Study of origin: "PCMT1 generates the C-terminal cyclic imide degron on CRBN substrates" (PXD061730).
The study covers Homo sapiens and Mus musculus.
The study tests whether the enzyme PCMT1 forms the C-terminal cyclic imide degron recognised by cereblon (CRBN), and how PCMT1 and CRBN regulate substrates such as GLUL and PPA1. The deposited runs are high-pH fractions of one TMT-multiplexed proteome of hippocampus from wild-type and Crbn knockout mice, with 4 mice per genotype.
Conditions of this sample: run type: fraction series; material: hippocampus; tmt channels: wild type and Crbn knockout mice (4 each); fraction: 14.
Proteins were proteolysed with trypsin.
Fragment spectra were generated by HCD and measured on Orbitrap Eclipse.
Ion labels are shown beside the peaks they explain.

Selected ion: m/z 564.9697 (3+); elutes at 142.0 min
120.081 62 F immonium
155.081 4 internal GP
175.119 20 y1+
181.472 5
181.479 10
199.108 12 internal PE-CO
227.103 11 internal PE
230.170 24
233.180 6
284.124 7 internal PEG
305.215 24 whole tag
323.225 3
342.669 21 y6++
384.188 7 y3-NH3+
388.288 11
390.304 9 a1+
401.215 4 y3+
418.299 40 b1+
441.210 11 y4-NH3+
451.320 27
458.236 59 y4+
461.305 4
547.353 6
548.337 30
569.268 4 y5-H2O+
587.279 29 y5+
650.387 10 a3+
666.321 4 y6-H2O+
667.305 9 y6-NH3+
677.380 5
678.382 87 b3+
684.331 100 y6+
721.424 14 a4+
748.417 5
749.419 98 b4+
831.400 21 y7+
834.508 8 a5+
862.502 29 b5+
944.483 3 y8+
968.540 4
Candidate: (+304.21)-LMEALFPEGPER [secure]
Chemical formula: C70[13C]7H122N16[15N]2O22S; Monoisotopic mass: 1691.8877 Da; Precursor error: -0.3 ppm; Bond coverage: 9 of 11; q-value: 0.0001; Source protein: Rho guanine nucleotide exchange factor 2 (Arhgef2, Q60875); Precursor neutral mass: 1691.887 Da